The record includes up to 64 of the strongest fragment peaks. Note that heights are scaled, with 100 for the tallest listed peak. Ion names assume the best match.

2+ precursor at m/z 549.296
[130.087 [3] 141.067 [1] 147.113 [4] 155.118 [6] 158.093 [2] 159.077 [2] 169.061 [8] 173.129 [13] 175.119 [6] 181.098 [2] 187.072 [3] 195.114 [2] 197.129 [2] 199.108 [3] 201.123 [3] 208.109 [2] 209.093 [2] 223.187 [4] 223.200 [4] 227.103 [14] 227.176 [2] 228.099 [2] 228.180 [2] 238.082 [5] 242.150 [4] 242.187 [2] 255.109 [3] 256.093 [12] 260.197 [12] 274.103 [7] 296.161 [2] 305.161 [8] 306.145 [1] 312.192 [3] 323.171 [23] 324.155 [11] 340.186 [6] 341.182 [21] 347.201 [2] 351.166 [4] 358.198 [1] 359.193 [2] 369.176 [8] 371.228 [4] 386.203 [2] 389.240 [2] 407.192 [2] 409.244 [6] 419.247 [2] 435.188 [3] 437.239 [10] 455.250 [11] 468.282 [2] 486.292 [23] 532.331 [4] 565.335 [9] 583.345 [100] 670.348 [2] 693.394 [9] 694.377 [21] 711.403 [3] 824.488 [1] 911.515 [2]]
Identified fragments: y1 +K = 147.11 | y2 +I = 260.20 | y3 +E = 389.24 | y4 +P = 486.29 | y5 +P = 583.35 | y6 +Q = 711.40 | y7 +I = 824.49 | y8 +S = 911.52 | b2 +EG = 187.07 | b3 +S = 274.10 | y1-NH3 = 130.09 | y2-H2O = 242.19 | y3-H2O = 371.23 | y4-H2O = 468.28 | y5-H2O = 565.34 | y6-H2O = 693.39 | y6-NH3 = 694.38 | y6-H2O++ = 347.20 | b2-H2O = 169.06 | b3-H2O = 256.09 | b4-H2O = 369.18 | a2 = 159.08 | internal SI-CO = 173.13 | internal PP = 195.11 | internal PE-CO = 199.11 | internal SI = 201.12 | internal PE-H2O = 209.09 | internal PE = 227.10 | internal IQ = 242.15 | internal PPE-H2O = 306.15 | internal QPP = 323.17 | internal PPE = 324.16 | internal PEI = 340.19 | internal GSIQ = 386.20 | internal PPEI = 437.24
Proposed sequence: EGSIQPPEIK
Reliability: firm
Residues whose order the peaks leave open: E1-G2

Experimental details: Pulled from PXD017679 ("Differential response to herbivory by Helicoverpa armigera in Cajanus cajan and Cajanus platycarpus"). Organism(s): Cajanus cajan. Sample conditions: material: leaf. The protease used was trypsin. Analysis was carried out on Q Exactive HF.